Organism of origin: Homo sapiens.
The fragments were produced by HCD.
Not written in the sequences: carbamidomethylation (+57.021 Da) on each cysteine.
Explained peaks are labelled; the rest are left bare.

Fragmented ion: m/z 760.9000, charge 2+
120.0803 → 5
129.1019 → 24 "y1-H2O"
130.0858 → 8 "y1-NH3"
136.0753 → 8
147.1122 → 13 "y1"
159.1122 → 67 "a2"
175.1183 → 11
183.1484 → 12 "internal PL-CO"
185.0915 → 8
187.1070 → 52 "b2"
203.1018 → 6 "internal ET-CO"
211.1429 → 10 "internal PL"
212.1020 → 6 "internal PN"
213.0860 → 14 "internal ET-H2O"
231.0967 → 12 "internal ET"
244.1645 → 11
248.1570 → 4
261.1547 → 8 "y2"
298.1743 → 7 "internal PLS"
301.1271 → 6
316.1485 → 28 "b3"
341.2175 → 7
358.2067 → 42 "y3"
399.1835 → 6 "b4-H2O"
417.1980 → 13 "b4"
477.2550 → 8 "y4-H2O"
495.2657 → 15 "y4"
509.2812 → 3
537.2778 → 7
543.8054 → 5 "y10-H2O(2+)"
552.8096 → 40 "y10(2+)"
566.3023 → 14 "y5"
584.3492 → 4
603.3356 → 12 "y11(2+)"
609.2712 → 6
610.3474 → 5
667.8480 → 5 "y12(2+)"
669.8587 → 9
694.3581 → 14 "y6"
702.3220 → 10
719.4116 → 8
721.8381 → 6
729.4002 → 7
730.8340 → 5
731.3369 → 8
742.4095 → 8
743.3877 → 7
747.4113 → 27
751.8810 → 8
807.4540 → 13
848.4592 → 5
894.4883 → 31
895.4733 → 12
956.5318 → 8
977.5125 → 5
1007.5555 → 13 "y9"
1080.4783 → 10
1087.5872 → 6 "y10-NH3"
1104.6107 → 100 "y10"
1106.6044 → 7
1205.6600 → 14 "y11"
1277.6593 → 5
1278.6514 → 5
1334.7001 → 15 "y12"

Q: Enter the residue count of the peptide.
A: 14 residues.

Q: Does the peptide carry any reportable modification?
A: The answer is no.

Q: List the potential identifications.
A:
1. SVETPLSIQAHPNK 0.90

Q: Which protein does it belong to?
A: Mannose-6-phosphate isomerase (MPI, P34949), residues 102 to 115.

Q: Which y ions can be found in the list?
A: y1, y2, y3, y4, y5, y6, y9, y10, y11 and y12.

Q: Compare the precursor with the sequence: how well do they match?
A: m/z (calc) = 760.9070; error = -9.2 ppm.